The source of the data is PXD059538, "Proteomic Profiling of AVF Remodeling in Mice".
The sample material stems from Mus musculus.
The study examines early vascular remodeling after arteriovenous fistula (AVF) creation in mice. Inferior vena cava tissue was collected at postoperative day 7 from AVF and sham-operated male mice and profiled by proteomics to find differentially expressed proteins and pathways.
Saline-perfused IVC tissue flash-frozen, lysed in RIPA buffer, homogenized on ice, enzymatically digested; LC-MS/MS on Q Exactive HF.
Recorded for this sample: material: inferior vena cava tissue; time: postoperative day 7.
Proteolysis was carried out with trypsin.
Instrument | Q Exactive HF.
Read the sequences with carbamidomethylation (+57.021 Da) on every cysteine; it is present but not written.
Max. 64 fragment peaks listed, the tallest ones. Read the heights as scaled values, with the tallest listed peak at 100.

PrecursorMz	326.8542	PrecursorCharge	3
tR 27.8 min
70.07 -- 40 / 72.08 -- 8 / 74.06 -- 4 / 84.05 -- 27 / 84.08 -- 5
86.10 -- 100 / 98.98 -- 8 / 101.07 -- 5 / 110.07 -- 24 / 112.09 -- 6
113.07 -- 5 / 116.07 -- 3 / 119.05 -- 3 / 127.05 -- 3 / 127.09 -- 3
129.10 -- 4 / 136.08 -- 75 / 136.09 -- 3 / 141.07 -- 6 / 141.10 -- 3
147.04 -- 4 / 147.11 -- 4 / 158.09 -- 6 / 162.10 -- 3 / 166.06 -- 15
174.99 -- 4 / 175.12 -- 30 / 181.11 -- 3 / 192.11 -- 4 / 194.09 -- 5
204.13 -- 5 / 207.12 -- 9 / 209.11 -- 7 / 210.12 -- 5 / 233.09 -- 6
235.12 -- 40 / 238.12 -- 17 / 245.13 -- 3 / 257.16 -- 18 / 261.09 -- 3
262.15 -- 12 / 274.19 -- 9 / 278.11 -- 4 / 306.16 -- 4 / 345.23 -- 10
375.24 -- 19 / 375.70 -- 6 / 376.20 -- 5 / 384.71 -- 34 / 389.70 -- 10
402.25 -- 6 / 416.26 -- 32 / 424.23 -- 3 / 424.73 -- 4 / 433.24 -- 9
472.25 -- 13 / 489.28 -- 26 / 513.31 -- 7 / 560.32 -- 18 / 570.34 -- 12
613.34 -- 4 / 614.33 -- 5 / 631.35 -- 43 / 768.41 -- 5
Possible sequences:
1. LPHAGTQVR - 99%
Mods: none; Calculated mass: 977.5407 Da; Mass error: +0.1 ppm; Matched intensity: 58%; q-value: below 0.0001; Measured neutral mass: 977.541 Da
Fragment matches: imm. P = 70.07 | imm. V = 72.08 | imm. T = 74.06 | imm. Q-17 = 84.05 | imm. L/I = 86.10 | imm. Q = 101.07 | imm. H = 110.07 | imm. R-17 = 112.09 | y1-17 = 158.09 | y1 = 175.12 | int(HA-28) = 181.11 | int(PH-28) = 207.12 | int(HA) = 209.11 | b4(2+) = 210.12 | int(PH) = 235.12 | y2-17 = 257.16 | y2 = 274.19 | int(PHA) = 306.16 | y7-18(2+) = 375.70 | y7-17(2+) = 376.20 | y7(2+) = 384.71 | y3 = 402.25 | y8-18(2+) = 424.23 | y8(2+) = 433.24 | y5 = 560.32 | y6-18 = 613.34 | y6-17 = 614.33 | y6 = 631.35 | y7 = 768.41